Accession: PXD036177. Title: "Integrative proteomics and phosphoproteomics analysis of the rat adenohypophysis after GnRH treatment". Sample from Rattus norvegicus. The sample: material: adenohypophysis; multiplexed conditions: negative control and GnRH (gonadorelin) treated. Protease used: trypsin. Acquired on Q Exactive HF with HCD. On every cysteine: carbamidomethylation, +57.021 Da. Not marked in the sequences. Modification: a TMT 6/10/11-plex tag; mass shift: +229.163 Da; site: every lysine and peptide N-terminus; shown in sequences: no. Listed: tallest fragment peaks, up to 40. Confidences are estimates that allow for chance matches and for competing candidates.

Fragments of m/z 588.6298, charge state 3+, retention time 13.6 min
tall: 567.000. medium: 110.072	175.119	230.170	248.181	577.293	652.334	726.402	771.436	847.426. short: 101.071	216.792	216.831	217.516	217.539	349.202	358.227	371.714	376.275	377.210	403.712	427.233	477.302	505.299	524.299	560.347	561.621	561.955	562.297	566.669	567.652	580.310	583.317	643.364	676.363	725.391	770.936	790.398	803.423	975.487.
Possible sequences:
- QFM(ox)HQGNVAETTR, 0.99
Explained intensity: 37%; Backbone bonds with an ion: 10 of 12; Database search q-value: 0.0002; Organism: Rattus norvegicus
Explained peaks: imm Q 101.07; imm H 110.07; y1 175.12; cleaved tag 230.17; b1 358.23; y3 377.21; a2 477.30; b2 505.30; y5 577.29; b3 652.33; y6 676.36; b4-CH4SO 725.39; y7 790.40; y8 847.43; y9 975.49